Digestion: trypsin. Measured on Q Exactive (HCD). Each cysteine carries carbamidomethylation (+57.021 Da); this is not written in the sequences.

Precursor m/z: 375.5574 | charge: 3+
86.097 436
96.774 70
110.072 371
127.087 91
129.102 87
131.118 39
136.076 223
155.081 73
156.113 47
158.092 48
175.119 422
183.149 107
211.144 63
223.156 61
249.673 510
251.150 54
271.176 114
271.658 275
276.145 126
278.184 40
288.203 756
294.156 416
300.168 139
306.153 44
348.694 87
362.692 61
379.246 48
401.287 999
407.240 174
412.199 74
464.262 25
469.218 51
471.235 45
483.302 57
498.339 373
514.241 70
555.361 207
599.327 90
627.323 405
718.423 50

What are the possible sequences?
- GVHLYGPLLR [99%]

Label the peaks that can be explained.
{"immonium L/I": 86.097, "immonium H": 110.072, "int. GP-CO": 127.087, "a2": 129.102, "immonium Y": 136.076, "int. GP": 155.081, "y1-NH3": 158.092, "y1": 175.119, "int. PL-CO": 183.149, "int. PL": 211.144, "int. HL-CO": 223.156, "y4^2+": 249.673, "int. HL": 251.150, "y2-NH3": 271.176, "b3-H2O": 276.145, "y5^2+": 278.184, "y2": 288.203, "b3": 294.156, "b7^2+": 362.692, "a4": 379.246, "y3": 401.287, "b4": 407.240, "int. HLYG": 471.235, "y4": 498.339, "y5": 555.361, "a6": 599.327, "b6": 627.323, "y6": 718.423}

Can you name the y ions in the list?
y1, y2, y3, y4, y5 and y6.

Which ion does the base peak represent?
m/z 401.287 is labelled y3, which refers to the last 3 residues (LLR), charge 1+.